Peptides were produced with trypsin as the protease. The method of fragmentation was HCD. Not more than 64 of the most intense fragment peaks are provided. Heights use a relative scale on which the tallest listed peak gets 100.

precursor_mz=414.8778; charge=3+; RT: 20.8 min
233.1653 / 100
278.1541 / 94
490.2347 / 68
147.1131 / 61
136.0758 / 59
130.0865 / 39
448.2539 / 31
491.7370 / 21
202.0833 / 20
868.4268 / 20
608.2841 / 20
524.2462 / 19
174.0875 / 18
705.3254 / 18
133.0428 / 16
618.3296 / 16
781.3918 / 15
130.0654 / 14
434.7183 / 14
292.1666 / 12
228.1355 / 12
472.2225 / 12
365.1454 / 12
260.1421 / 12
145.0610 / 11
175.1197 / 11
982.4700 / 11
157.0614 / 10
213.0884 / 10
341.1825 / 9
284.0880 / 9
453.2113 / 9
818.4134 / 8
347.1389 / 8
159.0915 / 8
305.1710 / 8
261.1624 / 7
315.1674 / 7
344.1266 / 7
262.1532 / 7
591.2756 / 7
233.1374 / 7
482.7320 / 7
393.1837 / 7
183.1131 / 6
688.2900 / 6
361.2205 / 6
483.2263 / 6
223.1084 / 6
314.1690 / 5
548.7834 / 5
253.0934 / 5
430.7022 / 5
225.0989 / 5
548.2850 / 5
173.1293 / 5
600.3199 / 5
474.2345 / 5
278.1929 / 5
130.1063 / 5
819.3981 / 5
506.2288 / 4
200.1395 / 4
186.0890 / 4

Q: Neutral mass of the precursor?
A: 1241.612 Da, found by subtracting 1.00728 from the m/z and multiplying the difference by 3.

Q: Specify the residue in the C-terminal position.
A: Lysine [K].

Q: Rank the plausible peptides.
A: FINSYKPDMK
Chance of being right: 99%

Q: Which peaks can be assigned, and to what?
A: y1 at 147.1131, y2 at 278.1541, y3 at 393.1837, y4 at 490.2347, y5 at 618.3296, y6 at 781.3918, y7 at 868.4268, y7^2 at 434.7183, y8 at 982.4700, y8^2 at 491.7370, y9^2 at 548.2850, b2 at 261.1624, y1-NH3 at 130.0865, y2-H2O at 260.1421, y4-H2O at 472.2225, y5-H2O at 600.3199, y8-H2O^2 at 482.7320, y8-NH3^2 at 483.2263, b8-H2O^2 at 474.2345, a2 at 233.1653, NS-CO internal at 174.0875, IN-CO internal at 200.1395, NS internal at 202.0833, PD internal at 213.0884, IN internal at 228.1355, YK internal at 292.1666, INS internal at 315.1674, KPD internal at 341.1825, PDM internal at 344.1266, NSY-H2O internal at 347.1389, NSY internal at 365.1454, Imm-Y at 136.0758, y9^2 13C at 548.7834

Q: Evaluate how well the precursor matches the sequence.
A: Theoretical m/z 414.8778; mass error +0.1 ppm.